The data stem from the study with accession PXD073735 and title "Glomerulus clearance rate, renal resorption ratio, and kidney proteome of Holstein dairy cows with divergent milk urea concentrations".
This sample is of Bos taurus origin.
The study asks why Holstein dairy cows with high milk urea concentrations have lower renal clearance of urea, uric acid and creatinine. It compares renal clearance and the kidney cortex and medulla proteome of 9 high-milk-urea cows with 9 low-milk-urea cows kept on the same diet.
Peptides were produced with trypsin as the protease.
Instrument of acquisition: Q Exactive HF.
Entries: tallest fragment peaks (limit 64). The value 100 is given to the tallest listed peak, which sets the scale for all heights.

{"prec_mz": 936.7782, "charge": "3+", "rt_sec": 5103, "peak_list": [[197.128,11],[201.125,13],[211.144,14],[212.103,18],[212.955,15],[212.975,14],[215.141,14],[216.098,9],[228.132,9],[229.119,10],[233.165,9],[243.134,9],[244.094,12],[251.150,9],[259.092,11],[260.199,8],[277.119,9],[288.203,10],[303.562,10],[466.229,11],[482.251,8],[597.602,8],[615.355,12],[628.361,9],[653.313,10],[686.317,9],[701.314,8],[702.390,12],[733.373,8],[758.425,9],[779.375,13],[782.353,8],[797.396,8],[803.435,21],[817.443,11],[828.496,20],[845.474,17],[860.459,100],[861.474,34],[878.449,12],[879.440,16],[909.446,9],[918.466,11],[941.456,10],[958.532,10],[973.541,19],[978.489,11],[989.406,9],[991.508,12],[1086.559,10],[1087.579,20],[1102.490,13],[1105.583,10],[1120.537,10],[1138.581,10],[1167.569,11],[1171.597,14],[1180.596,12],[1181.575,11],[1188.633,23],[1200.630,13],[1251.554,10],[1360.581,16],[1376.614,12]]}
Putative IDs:
1) MGSENLNDQLEEFLTNIGTSVQNVR [highly likely]
Modifications: none
Share of listed intensity explained: 30%
Bond coverage: 10 of 24
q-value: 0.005
Peak assignments:
- y5, 615.36
- y6, 702.39
- y7, 803.44
- y8, 860.46
- y9, 973.54
- b9, 989.41
- y10, 1087.58
- b10, 1102.49
- y11-NH3, 1171.60
- y11, 1188.63
- b12, 1360.58